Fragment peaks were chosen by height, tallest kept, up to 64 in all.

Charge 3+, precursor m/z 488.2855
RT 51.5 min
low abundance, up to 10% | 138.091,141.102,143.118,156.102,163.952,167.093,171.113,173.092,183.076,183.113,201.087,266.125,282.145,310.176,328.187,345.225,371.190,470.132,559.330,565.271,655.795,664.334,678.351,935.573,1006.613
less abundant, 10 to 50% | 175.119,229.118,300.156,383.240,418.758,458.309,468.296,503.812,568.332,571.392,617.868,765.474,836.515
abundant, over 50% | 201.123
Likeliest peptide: DLVEAVAH[Carbamidomethyl]ILGIR
Match confidence: 90%
Calculated monoisotopic mass: 1461.8304 Da
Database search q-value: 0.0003
Source protein: Fatty acid synthase (FASN, P49327)
Organism: Homo sapiens
Residues the ladder does not order: D1-L2, G11-I12
Annotated peaks: 201.123 a2+; 229.118 b2+; 617.868 y11++; 568.332 y10++; 383.240 y6++; 503.812 y9++; 765.474 y6+; 836.515 y7+; 300.156 internal VEA; 571.392 y5+; 418.758 y7++; 458.309 y4+; 175.119 y1+; 468.296 y8++; 559.330 y10-H2O++; 345.225 y3+; 201.087 internal EA; 935.573 y8+; 171.113 internal AV; 143.118 internal AV-CO; 1006.613 y9+; 328.187 b3+; 266.125 internal AH[Carbamidomethyl]; 282.145 internal VEA-H2O; 173.092 internal EA-CO; 310.176 b3-H2O+; 371.190 internal EAVA; 183.076 internal EA-H2O

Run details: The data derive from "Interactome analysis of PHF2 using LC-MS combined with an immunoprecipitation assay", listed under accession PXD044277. The sample is from Homo sapiens. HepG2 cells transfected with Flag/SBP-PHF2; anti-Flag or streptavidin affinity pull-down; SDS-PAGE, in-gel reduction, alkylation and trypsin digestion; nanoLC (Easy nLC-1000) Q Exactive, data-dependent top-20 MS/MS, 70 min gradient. The sample: strain: HepG2; material: cells; genotype: overexpression of Flag/SBP-tagged PHF2; extract: streptavidin affinity pull-down; treatment: bait: Flag/SBP-PHF2. The protease here was trypsin. For these measurements the instrument was Q Exactive and fragmentation was done by HCD.